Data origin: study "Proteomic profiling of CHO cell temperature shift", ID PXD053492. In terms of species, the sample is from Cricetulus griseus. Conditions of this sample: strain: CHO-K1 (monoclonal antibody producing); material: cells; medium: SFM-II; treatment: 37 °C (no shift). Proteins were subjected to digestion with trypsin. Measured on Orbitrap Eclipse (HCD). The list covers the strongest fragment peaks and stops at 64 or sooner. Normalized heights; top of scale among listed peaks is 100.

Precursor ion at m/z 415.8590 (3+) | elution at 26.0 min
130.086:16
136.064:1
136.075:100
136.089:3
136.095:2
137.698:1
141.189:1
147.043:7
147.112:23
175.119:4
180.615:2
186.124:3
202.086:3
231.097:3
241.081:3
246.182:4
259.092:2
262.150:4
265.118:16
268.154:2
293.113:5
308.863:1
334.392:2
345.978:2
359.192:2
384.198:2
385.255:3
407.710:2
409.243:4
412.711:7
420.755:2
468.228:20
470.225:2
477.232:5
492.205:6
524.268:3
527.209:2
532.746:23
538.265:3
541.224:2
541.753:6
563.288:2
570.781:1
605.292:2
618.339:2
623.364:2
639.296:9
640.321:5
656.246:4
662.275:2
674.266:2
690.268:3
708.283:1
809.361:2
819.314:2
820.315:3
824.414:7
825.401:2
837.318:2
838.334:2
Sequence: YEEGKDDYVK
Confidence: 99%
Modifications: none | Explained intensity: 74% | Backbone bonds with an ion: 9 of 9 | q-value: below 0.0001 | Observed mass: 1244.555 Da
Fragment assignments:
m/z 130.086: y1-NH3
m/z 136.075: imm(Y)
m/z 147.112: y1
m/z 186.124: internal GK
m/z 231.097: internal EE-CO
m/z 241.081: internal EE-H2O
m/z 246.182: y2
m/z 259.092: internal EE
m/z 265.118: a2
m/z 293.113: b2
m/z 384.198: y6 2+
m/z 409.243: y3
m/z 412.711: y7 2+
m/z 468.228: y8-H2O 2+
m/z 477.232: y8 2+
m/z 524.268: y4
m/z 532.746: y9-H2O 2+
m/z 541.224: b9-H2O 2+
m/z 541.753: y9 2+
m/z 639.296: y5
m/z 819.314: b7-H2O
m/z 824.414: y7
m/z 837.318: b7